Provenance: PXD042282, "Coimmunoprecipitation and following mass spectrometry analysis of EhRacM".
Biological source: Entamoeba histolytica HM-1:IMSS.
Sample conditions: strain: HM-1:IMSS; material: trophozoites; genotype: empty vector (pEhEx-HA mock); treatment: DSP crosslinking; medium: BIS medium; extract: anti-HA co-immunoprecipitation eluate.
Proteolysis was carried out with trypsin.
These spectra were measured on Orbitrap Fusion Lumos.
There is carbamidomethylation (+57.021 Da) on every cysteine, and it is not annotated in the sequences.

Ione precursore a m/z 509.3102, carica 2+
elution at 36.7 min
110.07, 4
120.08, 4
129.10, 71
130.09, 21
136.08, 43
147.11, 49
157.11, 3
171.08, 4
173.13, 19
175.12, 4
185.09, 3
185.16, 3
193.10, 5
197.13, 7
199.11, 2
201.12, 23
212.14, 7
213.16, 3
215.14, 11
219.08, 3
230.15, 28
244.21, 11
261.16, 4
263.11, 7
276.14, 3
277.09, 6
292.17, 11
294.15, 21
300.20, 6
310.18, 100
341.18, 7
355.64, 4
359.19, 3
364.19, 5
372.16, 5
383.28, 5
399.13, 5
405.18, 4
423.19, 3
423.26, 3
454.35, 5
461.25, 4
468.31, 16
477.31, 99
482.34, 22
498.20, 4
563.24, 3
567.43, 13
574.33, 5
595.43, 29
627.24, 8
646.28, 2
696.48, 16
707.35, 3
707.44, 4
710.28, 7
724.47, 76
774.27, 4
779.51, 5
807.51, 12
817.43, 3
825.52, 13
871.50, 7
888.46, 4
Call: RIIVIEM[Oxidation]K
Match confidence: firm, 99%
Chemical formula: C45H84N12O12S | Precursor error: +0.6 ppm | Matched intensity: 55% | Backbone bonds with an ion: 5 of 7 | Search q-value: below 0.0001 | Order not shown by the fragments: R1-I3
Fragment matches:
110.07, 4 <?>
120.08, 4 <?>
129.10, 71 <y1-H2O>
130.09, 21 <y1-NH3>
136.08, 43 <?>
147.11, 49 <y1>
157.11, 3 <?>
171.08, 4 <?>
173.13, 19 <?>
175.12, 4 <?>
185.09, 3 <?>
185.16, 3 <?>
193.10, 5 <?>
197.13, 7 <?>
199.11, 2 <?>
201.12, 23 <?>
212.14, 7 <?>
213.16, 3 <?>
215.14, 11 <?>
219.08, 3 <?>
230.15, 28 <y2-CH4SO>
244.21, 11 <?>
261.16, 4 <?>
263.11, 7 <?>
276.14, 3 <y2-H2O>
277.09, 6 <?>
292.17, 11 <?>
294.15, 21 <y2>
300.20, 6 <?>
310.18, 100 <?>
341.18, 7 <?>
355.64, 4 <?>
359.19, 3 <y3-CH4SO>
364.19, 5 <?>
372.16, 5 <?>
383.28, 5 <b3>
399.13, 5 <?>
405.18, 4 <y3-H2O>
423.19, 3 <y3>
423.26, 3 <?>
454.35, 5 <a4>
461.25, 4 <?>
468.31, 16 <?>
477.31, 99 <precursor-CH4SO^2+>
482.34, 22 <b4>
498.20, 4 <?>
563.24, 3 <?>
567.43, 13 <a5>
574.33, 5 <?>
595.43, 29 <b5>
627.24, 8 <?>
646.28, 2 <?>
696.48, 16 <a6>
707.35, 3 <?>
707.44, 4 <b6-NH3>
710.28, 7 <?>
724.47, 76 <b6>
774.27, 4 <?>
779.51, 5 <?>
807.51, 12 <b7-CH4SO>
817.43, 3 <?>
825.52, 13 <?>
871.50, 7 <b7>
888.46, 4 <?>